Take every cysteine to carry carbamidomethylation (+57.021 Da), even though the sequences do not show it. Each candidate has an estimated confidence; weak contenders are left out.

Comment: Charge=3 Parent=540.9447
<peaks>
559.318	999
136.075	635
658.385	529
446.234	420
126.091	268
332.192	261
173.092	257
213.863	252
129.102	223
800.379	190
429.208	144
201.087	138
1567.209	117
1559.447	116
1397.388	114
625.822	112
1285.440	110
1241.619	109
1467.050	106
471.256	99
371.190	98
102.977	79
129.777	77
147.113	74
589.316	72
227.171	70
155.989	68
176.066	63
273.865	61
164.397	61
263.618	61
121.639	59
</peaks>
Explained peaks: y1 (147.113), y3 (332.192), y4 (446.234), y5 (559.318), y6 (658.385), y11(2+) (625.822), b2 (201.087), b3 (371.190), b7 (800.379), y1-H2O (129.102), y4-NH3 (429.208), a2 (173.092), internal-K(ac)KGD (471.256), K(ac)-NH3 immonium (126.091), Y immonium (136.075)
Candidates: {"AEK(ac)KGDEYVINGQK": "95%"}
PTMs: acetylation on K3; Chemical formula: C70H113N19O25; Bond coverage: 8 of 13; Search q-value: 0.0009; Species: Mus musculus; Measured neutral mass: 1619.812 Da; Order taken from the database: A1-E2, K4-E7, G12-Q13

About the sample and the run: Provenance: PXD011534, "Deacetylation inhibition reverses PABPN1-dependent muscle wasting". The specimen is from Mus musculus. Muscle protein reduced (DTT), alkylated (IAA), trypsin-digested; acetyl-lysine peptides enriched with PTMScan immunoaffinity beads, C18 cleanup; one-hour gradient on Q Exactive HF, technical duplicates. Experimental condition: genotype: PABPN1 knockdown (shRNA); extract: acetyl-lysine peptide enrichment. Digested with trypsin.